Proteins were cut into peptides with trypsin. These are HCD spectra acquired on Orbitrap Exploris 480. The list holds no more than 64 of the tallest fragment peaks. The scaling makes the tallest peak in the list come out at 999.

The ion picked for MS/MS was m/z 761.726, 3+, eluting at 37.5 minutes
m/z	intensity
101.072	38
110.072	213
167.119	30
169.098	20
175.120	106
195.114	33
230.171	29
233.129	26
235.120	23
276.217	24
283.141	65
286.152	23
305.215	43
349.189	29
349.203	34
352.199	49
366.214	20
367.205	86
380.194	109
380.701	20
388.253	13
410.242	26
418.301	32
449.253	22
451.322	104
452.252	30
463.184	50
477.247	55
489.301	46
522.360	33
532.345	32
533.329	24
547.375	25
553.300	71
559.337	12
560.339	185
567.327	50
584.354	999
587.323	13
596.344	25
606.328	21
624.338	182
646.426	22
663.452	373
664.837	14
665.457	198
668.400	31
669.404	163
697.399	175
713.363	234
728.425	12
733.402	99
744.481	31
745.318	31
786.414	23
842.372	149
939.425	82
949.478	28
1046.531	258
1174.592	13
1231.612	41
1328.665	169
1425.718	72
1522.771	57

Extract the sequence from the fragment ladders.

Taking the precursor at m/z 761.726 with its charge of 3+, we get a neutral mass of 2282.156 Da.

With water plus a proton (19.018) as the starting point, the y ladder from the C-terminus reads:
y1 175.120: +156.102 = R
y(n) 584.354: +409.234 = a gap of unknown composition
y(n) 786.414: +202.060 = tentatively A + M, or C + V, or D + S, order unknown
y(n) 949.478: +163.064 = Y
y(n) 1046.531: +97.053 = P
y(n) 1174.592: +128.061 = Q
y(n) 1231.612: +57.020 = G
y(n) 1328.665: +97.053 = P
y(n) 1425.718: +97.053 = P
y(n) 1522.771: +97.053 = P
Delta mass, final y ion to intact peptide (MH+): 760.39 = a gap of unknown composition

Reading from the N-terminal end, the b series starts at a proton (1.007):
b1 452.252: +451.245 = M(+15.99) with the terminal +304.21
b2 553.300: +101.048 = T
b3 624.338: +71.038 = A

Given the precursor mass, the b ion at 624.338 and the y ion at 1522.771 break bonds that are 137.06 apart: H

Reading, N- to C-terminus: [TMTpro]-M[Oxidation]TAHPPPGQPY[202.060][409.234]R (unresolved stretches are given as masses).

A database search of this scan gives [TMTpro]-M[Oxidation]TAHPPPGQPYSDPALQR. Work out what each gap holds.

202.060 = SD (calculated 202.059)
409.234 = PALQ (calculated 409.233)
Its calculated mass is 2282.144 Da, and the precursor gives 2282.156.

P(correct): 0.99
Labelled peaks: y5 = 584.354, y9 = 1046.531, y13 2+ = 713.363, immonium H = 110.072, b3-CH4SO = 560.339, b3 = 624.338, b4-CH4SO = 697.399, y12 = 1328.665, PPGQ internal = 380.194, y1 = 175.120, y13 = 1425.718, b2 = 553.300, PGQ internal = 283.141, y14 = 1522.771, PPPGQ internal = 477.247, PYSD internal = 463.184, y5-NH3 = 567.327, b2-CH4SO = 489.301, intact tag = 305.215, y11 = 1231.612, immonium Q = 101.072, PP internal = 195.114, PP-CO internal = 167.119, b1 = 452.252, PPPG internal = 349.189, y8 = 949.478, PALQ internal = 410.242, a3 = 596.344, y7 = 786.414, HP internal = 235.120, y2-NH3 = 286.152, b3-H2O = 606.328, PA internal = 169.098, y12 2+ = 664.837, y10 = 1174.592